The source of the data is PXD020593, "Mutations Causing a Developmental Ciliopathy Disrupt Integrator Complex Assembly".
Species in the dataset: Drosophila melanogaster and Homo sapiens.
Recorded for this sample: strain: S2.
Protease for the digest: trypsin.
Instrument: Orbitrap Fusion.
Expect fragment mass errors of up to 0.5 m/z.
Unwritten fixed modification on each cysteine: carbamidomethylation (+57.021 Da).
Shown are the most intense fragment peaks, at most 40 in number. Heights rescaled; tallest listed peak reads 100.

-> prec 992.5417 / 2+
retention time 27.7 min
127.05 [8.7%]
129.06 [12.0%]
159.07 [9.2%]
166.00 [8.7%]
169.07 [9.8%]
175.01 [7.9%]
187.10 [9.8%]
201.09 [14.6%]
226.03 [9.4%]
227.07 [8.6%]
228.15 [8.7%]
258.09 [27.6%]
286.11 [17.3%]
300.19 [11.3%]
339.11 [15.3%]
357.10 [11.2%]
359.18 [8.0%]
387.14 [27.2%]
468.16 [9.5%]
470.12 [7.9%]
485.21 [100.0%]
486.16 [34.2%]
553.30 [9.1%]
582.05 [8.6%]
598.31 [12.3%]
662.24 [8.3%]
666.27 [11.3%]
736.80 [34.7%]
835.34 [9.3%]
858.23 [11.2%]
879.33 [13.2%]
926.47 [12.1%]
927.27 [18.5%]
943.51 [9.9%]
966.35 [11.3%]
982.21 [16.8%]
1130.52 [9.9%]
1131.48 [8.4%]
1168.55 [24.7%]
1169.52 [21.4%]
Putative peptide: SVAEVQTTPQLMTIPLQK (prob. 90%)
PTMs: none
Monoisotopic mass: 1983.0711 Da
Precursor error: -1.1 ppm
Intensity explained: 47%
From protein: Protein split ends (spen, Q8SX83)
Taxon: Drosophila melanogaster
Precursor neutral mass: 1983.069 Da
Labelled peaks: 485.21 (y4); 598.31 (y5 +I); 943.51 (y8 +LMT); 1168.55 (y10 +PQ); 187.10 (b2 +SV); 258.09 (b3 +A); 387.14 (b4 +E); 129.06 (y1-H2O); 926.47 (y8-NH3); 169.07 (b2-H2O); 468.16 (b5-H2O); 159.07 (a2); 359.18 (a4); 1169.52 (y10 isotope)